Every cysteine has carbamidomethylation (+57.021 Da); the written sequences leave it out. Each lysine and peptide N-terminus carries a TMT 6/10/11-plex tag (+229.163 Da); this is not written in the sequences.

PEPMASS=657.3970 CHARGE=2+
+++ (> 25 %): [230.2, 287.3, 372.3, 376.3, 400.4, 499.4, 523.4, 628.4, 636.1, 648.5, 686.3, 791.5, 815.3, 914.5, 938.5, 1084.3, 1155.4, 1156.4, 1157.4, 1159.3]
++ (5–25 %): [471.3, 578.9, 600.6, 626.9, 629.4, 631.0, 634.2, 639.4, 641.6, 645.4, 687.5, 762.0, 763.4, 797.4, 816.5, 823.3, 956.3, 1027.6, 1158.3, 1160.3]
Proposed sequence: GLVEYFK, 99%
PTMs: only the fixed ones
Molecular formula: C58[13C]8H102N10[15N]2O15
Calculated monoisotopic mass: 1312.7797 Da
Intensity explained: 61%
Measured neutral mass: 1312.779 Da
Ion assignments: 287.3 b1, 372.3 a2, 376.3 y1, 400.4 b2, 471.3 a3, 499.4 b3, 523.4 y2, 628.4 b4, 629.4 b4 isotope, 648.5 precursor-H2O²⁺, 686.3 y3, 687.5 y3 isotope, 791.5 b5, 797.4 y4-H2O, 815.3 y4, 816.5 y4 isotope, 914.5 y5, 938.5 b6, 1027.6 y6

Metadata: organism=Homo sapiens. Sample conditions: run type: fraction series; material: hiPSC-derived pancreatic endocrine cells and adult pancreatic islets (mixed in TMT pool); extract: basic pH reversed-phase peptide fraction. The protein sample was treated with trypsin for digestion. The fragmentation method was CID, and the measurements were made on Orbitrap Fusion. Fragments were measured at unit resolution, so match them within 0.5 m/z.